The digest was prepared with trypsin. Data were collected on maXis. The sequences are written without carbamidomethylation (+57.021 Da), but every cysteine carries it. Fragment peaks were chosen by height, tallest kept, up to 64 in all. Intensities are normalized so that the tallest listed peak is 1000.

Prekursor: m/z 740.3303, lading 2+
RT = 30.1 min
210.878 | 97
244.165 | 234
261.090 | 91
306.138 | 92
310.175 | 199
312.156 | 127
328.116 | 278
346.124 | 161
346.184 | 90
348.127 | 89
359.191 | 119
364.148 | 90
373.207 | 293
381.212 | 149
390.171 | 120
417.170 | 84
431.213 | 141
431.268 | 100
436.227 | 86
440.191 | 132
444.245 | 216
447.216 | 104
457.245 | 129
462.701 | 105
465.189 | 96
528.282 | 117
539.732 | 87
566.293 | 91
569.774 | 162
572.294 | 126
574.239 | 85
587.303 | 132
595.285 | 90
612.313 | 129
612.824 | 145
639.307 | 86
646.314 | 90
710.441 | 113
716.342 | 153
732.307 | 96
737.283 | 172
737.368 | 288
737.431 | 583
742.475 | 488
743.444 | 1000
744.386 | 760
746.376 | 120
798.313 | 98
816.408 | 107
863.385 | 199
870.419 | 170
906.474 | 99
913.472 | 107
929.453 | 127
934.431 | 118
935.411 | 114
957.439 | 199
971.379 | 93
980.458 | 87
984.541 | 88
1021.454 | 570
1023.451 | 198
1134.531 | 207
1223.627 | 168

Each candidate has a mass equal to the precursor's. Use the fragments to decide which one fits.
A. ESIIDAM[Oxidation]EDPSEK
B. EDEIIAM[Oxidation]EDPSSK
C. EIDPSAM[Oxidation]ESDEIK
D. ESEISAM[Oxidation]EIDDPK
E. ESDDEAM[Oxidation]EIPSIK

D, namely ESEISAM[Oxidation]EIDDPK. Ion matches (b and y): 0 for A, 0 for B, 0 for C, 9 for D and 0 for E.

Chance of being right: 0.99
Matched peaks: 244.17 y2, 359.19 y3, 587.30 y5, 716.34 y6, 863.39 y7, 934.43 y8, 1021.45 y9, 1134.53 y10, 346.12 b3, 870.42 y8-CH4SO, 328.12 b3-H2O